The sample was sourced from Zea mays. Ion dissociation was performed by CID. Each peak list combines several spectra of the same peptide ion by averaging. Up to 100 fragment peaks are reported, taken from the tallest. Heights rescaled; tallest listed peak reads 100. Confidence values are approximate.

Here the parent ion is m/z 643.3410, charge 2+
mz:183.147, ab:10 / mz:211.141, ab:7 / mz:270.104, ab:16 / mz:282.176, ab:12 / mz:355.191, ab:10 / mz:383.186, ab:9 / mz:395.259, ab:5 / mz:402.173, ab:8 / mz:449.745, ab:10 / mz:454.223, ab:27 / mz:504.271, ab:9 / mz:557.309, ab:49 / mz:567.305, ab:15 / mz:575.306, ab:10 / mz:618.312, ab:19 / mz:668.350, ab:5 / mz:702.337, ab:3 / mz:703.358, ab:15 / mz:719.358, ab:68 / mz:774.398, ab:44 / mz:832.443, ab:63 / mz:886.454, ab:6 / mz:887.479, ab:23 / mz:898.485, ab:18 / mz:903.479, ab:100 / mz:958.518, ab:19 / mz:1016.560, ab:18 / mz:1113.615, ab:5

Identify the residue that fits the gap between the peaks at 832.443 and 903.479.
Delta = 71.036; match: alanine (A) (residue mass 71.037).

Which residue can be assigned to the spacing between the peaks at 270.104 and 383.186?
The gap amounts to 113.082; the matching residue is leucine or isoleucine (L/I) at residue mass 113.084.

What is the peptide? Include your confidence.
1. GDPIAITNSLER | confident, 99%

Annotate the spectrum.
y4 at 504.27, y5 at 618.31, y6 at 719.36, y7 at 832.44, y8 at 903.48, y9 at 1016.56, y10 at 1113.62, y10^2 at 557.31, b3 at 270.10, b4 at 383.19, b5 at 454.22, b6 at 567.31, b7 at 668.35, y6-NH3 at 702.34, y8-NH3 at 886.45, a4 at 355.19, int PI-CO at 183.15, int PI at 211.14, int PIA at 282.18, int PIAI at 395.26

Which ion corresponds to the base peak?
It is y8 at m/z 903.479: the last 8 residues (AITNSLER), charge 1+.

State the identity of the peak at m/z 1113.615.
Ion y10 is the peak at m/z 1113.615: the last 10 residues (PIAITNSLER), charge 1+.

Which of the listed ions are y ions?
y4, y5, y6, y7, y8, y9 and y10.

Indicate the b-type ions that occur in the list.
b3, b4, b5, b6 and b7.